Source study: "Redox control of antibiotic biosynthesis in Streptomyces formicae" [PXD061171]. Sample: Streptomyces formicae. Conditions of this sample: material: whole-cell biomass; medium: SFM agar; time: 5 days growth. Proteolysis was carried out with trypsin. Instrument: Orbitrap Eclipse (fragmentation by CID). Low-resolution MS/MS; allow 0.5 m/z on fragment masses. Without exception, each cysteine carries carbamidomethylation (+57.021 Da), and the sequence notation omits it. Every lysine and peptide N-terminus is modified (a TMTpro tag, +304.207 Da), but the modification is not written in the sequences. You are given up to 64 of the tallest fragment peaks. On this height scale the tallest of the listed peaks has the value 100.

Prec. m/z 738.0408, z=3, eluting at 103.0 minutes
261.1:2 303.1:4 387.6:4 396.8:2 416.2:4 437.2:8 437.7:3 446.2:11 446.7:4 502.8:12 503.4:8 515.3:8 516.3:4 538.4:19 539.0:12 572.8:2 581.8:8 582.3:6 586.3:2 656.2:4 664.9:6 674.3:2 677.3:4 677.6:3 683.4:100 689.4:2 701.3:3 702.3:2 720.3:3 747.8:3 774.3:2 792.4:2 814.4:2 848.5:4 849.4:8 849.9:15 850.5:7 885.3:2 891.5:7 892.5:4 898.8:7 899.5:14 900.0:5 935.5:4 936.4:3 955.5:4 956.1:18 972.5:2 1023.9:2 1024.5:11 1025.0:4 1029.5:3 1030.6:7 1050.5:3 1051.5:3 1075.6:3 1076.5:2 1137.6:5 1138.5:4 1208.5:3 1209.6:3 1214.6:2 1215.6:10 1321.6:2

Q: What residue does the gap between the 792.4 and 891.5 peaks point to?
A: The gap equals 99.1 and corresponds to valine (V), which has a residue mass of 99.1.

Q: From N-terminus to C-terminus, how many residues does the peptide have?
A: The peptide has 18 residues.

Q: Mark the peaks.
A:
  538.4 b8++
  849.9 b14++
  502.8 b7++
  446.2 b6++
  1024.5 b17++
  515.3 y4
  581.8 b9++
  891.5 b6
  1137.6 y10
  303.1 y2
  848.5 y7
  516.3 y4 M+1
  955.5 b16++
  892.5 b6 M+1
  1138.5 y10 M+1
  416.2 y3
  935.5 y8
  1050.5 y9
  701.3 y6
  1208.5 y11
  1209.6 y11 M+1
  1051.5 y9 M+1
  1075.6 b8
  1076.5 b8 M+1
  792.4 b5
  1321.6 y12
  586.3 y5

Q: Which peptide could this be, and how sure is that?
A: DAAETVLASDSFDAVLHF, probability 0.99

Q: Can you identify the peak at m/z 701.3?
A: m/z 701.3 corresponds to y6, i.e. the last 6 residues (DAVLHF), charge 1+.